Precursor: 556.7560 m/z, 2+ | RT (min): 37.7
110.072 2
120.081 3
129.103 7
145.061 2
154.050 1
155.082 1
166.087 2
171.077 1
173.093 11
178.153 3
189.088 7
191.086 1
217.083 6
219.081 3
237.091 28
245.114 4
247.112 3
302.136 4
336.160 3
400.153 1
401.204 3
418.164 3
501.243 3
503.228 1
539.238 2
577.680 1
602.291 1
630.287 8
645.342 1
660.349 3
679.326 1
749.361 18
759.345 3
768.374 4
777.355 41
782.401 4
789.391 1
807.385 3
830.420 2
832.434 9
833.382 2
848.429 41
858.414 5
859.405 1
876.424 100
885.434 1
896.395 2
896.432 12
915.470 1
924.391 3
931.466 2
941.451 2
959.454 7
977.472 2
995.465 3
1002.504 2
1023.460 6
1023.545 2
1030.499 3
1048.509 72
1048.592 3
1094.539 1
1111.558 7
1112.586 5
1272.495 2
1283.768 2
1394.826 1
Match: SEQREFVM[Oxidation]A
Assignment confidence: 0.99
Modified residues: oxidation on M8; Precursor error: +0.6 ppm; Intensity explained: 65%; Bond coverage: 7 of 8; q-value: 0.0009; Organism: Homo sapiens; Precursor neutral mass: 1111.497 Da
Fragment matches: 120.081 (imm F) | 173.093 (y2-CH4SO) | 189.088 (a2) | 217.083 (b2) | 219.081 (y2-H2O) | 237.091 (y2) | 247.112 (internal VM[Oxidation]) | 336.160 (y3) | 501.243 (b4) | 503.228 (b8-H2O 2+) | 602.291 (a5) | 630.287 (b5) | 749.361 (a6) | 759.345 (b6-H2O) | 768.374 (y6) | 777.355 (b6) | 832.434 (y7-CH4SO) | 848.429 (a7) | 858.414 (b7-H2O) | 859.405 (b7-NH3) | 876.424 (b7) | 896.432 (y7) | 995.465 (a8) | 1023.460 (b8)

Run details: Organism of origin: Homo sapiens. Recorded for this sample: strain: HCT116; material: colon cancer cells. Undigested sample; no protease applied. Instrument for these spectra: Orbitrap Fusion Lumos.